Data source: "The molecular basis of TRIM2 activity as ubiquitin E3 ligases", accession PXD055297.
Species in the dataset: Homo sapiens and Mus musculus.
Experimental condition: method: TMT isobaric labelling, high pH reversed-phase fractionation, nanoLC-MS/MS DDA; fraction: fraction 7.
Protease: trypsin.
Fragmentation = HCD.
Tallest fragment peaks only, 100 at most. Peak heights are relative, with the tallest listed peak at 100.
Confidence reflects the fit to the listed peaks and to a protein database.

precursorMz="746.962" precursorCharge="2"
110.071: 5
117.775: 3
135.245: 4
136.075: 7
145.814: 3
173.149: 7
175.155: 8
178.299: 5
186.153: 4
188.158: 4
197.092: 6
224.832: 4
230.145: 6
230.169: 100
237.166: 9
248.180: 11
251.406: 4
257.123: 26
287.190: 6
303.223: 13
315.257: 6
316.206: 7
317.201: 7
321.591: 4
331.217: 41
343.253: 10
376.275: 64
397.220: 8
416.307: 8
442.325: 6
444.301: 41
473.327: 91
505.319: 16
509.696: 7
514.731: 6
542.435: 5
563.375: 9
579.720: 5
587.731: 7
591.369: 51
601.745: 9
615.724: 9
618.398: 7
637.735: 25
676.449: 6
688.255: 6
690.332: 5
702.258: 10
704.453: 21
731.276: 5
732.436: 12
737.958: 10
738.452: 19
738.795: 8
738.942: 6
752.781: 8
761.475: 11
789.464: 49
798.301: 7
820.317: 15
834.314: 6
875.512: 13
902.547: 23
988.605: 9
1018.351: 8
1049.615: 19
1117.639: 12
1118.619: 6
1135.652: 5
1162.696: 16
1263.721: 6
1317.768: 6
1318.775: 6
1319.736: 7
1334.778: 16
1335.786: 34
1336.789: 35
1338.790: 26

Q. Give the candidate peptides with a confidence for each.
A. [TMT6plex]-TLFIGNLEK[TMT6plex]
Confidence: 0.99

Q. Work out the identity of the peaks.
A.
230.169  tag ion
303.223  a(1)
331.217  b(1)
376.275  y(1)
416.307  a(2)
444.301  b(2)
505.319  y(2)
563.375  a(3)
591.369  b(3)
618.398  y(3)
704.453  b(4)
732.436  y(4)
737.958  precursor-H2O++
738.452  precursor-NH3++
761.475  b(5)
789.464  y(5)
875.512  b(6)
902.547  y(6)
988.605  b(7)
1049.615  y(7)
1117.639  b(8)
1162.696  y(8)

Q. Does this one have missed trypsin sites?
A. No missed sites.

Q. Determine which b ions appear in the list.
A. b1, b2, b3, b4, b5, b6, b7 and b8.